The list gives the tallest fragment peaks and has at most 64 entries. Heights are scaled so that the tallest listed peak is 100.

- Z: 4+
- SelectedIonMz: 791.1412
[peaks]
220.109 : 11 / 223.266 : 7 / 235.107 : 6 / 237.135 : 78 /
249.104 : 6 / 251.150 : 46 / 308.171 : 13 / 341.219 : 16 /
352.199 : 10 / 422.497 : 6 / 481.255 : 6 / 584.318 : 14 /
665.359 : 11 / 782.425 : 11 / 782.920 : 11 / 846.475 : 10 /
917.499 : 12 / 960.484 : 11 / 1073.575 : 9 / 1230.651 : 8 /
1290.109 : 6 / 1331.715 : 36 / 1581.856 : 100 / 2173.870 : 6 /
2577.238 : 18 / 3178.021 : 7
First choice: VHAYLPTC[Carbamidomethyl]M[Oxidation]DVKEGDEVKIAEC[Carbamidomethyl]RPLSK (0.60)
Precursor neutral mass: 3160.536 Da
Peak labels:
ion	m/z
b2	237.14
b3	308.17
b5	584.32
b7	782.43
y8	960.48
y9	1073.58

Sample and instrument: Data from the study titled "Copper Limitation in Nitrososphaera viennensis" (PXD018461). Species: Nitrososphaera viennensis EN76. Sample conditions: strain: EN76; material: cells; treatment: copper limitation (TETA chelator); time: 13 days; extract: TRIzol protein extract. Proteins were subjected to digestion with trypsin. The mass spectrometer was Q Exactive Plus. Where isotope peaks gave a fragment's charge, it was converted to its singly charged m/z.